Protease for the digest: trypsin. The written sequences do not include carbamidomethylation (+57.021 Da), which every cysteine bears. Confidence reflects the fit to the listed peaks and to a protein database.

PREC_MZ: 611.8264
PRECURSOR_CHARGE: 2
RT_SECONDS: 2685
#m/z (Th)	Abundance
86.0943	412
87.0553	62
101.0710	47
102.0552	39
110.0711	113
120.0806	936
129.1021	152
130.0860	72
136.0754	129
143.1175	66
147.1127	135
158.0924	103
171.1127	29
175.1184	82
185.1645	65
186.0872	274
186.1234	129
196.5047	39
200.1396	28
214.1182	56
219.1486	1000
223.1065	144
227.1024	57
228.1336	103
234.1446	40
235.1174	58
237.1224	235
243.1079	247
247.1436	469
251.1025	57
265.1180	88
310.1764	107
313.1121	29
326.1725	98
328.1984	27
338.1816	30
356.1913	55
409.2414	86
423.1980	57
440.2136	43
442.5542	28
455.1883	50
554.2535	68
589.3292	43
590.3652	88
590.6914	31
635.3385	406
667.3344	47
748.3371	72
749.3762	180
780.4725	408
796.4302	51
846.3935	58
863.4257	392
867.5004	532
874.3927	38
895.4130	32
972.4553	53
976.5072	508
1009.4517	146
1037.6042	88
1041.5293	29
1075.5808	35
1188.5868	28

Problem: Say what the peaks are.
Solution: y1 147.11, y2 310.18, y3 409.24, y5 635.34, y6 749.38, y7 863.43, y8 976.51, y9 1075.58, b2 247.14, y1-H2O 129.10, y1-NH3 130.09, y7-NH3 846.39, a2 219.15, IN-CO internal 200.14, PE internal 227.10, IN internal 228.13, PEV internal 326.17, NPEV internal 440.21, NNPE internal 455.19, immonium L/I 86.09, immonium N 87.06, immonium E 102.06, immonium F 120.08, immonium Y 136.08

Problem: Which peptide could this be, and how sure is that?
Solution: {"FVINNPEVYK": 0.99}

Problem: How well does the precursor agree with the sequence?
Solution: The theoretical value, m/z 611.8270, yields a relative error of -0.9 ppm.